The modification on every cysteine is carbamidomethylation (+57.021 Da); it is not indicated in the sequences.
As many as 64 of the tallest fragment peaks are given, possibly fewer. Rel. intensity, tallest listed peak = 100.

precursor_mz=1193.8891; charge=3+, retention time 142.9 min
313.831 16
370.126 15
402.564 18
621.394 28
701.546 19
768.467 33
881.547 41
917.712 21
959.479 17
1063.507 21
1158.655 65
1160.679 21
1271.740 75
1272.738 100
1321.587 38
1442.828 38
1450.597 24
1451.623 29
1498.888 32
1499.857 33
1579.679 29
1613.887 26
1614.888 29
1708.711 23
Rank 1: FVTSFHQTDEEEEEEEDGGILNYLFTFLLK
Confidence in the match: highly likely, 90%
Formula: C163H235N35O56 | Precursor neutral mass: 3578.645 Da
Identified fragments:
y5+: 621.394
y6+: 768.467
y7+: 881.547
y9+: 1158.655
y10+: 1271.740
y10+ 13C: 1272.738
b11+: 1321.587
b12+: 1450.597
y13+: 1498.888
b13+: 1579.679
y14+: 1613.887
y14+ 13C: 1614.888
b14+: 1708.711

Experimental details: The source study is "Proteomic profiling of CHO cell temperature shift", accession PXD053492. Organism: Cricetulus griseus. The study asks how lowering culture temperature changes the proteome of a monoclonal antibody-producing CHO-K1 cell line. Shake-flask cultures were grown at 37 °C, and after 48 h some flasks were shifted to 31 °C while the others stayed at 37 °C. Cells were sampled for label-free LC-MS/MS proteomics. Sample details: strain: CHO-K1 (monoclonal antibody producing); material: cells; medium: SFM-II; treatment: 37 °C (no shift). Proteins were digested with trypsin. Run on Orbitrap Eclipse, fragmented with HCD.